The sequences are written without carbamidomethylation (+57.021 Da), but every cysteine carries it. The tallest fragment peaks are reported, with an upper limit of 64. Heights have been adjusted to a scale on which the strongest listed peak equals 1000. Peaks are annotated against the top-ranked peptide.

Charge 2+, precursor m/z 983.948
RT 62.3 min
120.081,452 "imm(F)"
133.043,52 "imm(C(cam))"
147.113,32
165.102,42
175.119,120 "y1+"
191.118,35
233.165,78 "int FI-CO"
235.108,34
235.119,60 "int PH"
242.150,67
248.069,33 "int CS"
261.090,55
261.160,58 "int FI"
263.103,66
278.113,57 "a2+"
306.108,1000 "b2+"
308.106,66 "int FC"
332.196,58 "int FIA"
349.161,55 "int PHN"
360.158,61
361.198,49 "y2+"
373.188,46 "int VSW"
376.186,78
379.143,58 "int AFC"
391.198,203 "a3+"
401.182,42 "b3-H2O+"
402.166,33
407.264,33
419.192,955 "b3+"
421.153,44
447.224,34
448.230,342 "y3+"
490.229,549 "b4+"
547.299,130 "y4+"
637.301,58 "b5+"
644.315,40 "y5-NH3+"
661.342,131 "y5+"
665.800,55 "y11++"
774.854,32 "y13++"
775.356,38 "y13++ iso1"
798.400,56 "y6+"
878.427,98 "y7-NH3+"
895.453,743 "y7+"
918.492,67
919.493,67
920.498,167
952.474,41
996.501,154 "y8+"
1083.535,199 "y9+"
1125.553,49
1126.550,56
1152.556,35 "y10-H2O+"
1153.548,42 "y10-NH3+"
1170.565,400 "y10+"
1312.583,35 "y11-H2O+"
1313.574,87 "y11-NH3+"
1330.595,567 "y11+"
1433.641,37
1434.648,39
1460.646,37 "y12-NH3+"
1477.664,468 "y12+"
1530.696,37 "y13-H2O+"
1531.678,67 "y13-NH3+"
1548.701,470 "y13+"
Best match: (+43.01)-DFIAFCSSTPHNVSWR, probability 0.99
Modifications: carbamylation on the N-terminus | Cleavages seen: 14 of 15

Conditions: Sample from Homo sapiens. Recorded for this sample: clinical group: histologically normal; time: adult; material: CD4+ T cells; extract: basic reversed-phase peptide fractionation; method: basic reversed-phase fractionation, LTQ Orbitrap Elite; fraction: 18. Enzymatic digestion was performed using trypsin. How were the ions fragmented? By HCD.